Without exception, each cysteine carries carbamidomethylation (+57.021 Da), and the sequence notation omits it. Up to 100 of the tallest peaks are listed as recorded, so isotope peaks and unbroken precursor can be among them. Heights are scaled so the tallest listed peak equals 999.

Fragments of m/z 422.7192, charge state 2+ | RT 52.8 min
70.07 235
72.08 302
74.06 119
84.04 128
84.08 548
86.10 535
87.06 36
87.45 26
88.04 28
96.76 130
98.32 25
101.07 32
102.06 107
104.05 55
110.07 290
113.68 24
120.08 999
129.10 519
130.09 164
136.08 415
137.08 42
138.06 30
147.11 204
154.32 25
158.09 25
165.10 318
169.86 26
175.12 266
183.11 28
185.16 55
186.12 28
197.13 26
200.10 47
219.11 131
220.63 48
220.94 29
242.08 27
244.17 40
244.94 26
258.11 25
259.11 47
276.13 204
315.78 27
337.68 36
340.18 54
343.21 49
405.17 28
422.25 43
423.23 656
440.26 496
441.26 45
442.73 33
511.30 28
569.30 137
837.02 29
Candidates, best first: {"FQEPPAR": 0.90}
Elemental formula: C38H57N11O11
Bonds covered: 4 of 6
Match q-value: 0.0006
Precursor neutral mass: 843.424 Da
Stretches of unproven order: F1-Q2, P5-A6
Fragment annotation: 120.08 [imm F]; 440.26 [y4+]; 175.12 [y1+]; 70.07 [imm P]; 276.13 [b2+]; 569.30 [y5+]; 84.04 [imm E-H2O]; 102.06 [imm E]; 340.18 [y6-H2O++]; 343.21 [y3+]; 220.63 [y4++]; 259.11 [b2-NH3+]; 441.26 [y4+ M+1]; 422.25 [y4-H2O+]; 101.07 [imm Q]; 405.17 [b3+]; 158.09 [y1-NH3+]

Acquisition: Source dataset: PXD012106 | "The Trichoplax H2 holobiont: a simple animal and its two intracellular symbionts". Species sampled: Trichoplax sp. H2. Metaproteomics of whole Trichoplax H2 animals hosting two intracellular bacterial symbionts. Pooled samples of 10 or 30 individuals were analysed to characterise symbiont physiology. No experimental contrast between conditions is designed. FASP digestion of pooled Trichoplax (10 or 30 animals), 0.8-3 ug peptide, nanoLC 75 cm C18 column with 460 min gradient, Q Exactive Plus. Sample details: material: whole animals. Digestion of the proteins employed trypsin. Fragmentation by HCD.